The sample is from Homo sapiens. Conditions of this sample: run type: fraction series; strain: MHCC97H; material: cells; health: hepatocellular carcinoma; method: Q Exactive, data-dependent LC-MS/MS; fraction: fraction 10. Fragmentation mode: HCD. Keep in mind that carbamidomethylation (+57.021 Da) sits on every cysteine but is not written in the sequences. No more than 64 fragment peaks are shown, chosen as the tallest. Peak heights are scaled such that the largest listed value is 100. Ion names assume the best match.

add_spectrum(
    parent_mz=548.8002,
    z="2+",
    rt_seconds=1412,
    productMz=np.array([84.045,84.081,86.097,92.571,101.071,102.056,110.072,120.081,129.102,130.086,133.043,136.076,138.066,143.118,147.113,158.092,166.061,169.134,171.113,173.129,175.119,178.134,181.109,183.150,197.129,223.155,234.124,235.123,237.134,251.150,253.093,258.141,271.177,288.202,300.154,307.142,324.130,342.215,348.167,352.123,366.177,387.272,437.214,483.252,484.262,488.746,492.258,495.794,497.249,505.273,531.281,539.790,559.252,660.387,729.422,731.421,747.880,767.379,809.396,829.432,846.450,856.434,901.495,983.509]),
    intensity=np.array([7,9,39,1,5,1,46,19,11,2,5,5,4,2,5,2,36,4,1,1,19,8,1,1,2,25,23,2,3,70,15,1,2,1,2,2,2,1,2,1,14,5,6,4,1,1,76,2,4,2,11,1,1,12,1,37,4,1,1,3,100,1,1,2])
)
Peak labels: 175.12: y1 +R, 288.20: y2 +I, 387.27: y3 +V, 660.39: y5 +LC, 731.42: y6 +A, 846.45: y7 +D, 983.51: y8 +H, 492.26: y8 2+, 251.15: b2 +LH, 366.18: b3 +D, 437.21: b4 +A, 809.40: b7 +LCV, 158.09: y1-NH3, 271.18: y2-NH3, 483.25: y8-H2O 2+, 348.17: b3-H2O, 223.16: a2, 539.79: precursor-H2O 2+, 253.09: HD internal, 300.15: DAL internal, 324.13: HDA internal, 86.10: immonium L/I, 110.07: immonium H, 133.04: immonium C(cam)
Peptide call: LHDALCVIR, probability 50%; else IHDALCVIR, probability 50%
Measured neutral mass: 1095.586 Da